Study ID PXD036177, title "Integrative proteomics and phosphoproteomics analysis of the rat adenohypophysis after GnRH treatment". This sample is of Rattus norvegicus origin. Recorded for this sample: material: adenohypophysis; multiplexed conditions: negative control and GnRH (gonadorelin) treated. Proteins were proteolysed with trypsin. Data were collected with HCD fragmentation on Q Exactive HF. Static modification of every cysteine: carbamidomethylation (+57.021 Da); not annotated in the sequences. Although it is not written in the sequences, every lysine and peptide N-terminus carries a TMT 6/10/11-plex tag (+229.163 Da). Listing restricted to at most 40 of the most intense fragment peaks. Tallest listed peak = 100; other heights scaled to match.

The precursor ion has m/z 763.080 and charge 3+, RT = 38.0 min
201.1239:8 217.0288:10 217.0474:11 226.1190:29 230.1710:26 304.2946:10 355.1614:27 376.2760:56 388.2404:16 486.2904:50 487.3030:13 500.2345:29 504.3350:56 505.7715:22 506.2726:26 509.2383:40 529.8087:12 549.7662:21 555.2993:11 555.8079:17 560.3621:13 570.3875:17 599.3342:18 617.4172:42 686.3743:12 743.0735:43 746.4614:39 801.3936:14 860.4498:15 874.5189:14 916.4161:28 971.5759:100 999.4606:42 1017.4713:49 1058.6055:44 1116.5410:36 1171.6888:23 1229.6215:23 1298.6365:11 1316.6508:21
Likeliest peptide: ASPNSDDTVLSPQELQK
Estimated confidence: 0.99
Modified residues: only the fixed ones
Calculated monoisotopic mass: 2286.2109 Da
Matched intensity: 74%
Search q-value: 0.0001
From protein: Armadillo repeat-containing X-linked protein 3 (Armcx3, Q5XID7)
Residues: 109-125
Protein's organism: Rattus norvegicus
Observed mass: 2286.218 Da
Labelled peaks: y(6) (971.5759), y(1) (376.2760), y(2) (504.3350), y(6) 2+ (486.2904), b(8) (1017.4713), y(7) (1058.6055), b(8)-H2O (999.4606), y(3) (617.4172), y(4) (746.4614), b(9) (1116.5410), PQ internal (226.1190), b(7) (916.4161), PQE internal (355.1614), tag ion (230.1710), b(10) (1229.6215), y(8) (1171.6888), b(11) (1316.6508), b(4) (599.3342), b(2) (388.2404), y(5) (874.5189), b(6) (801.3936), y(2)-NH3 (487.3030), y(7) 2+ (529.8087), b(5) (686.3743), b(11)-H2O (1298.6365), TV internal (201.1239)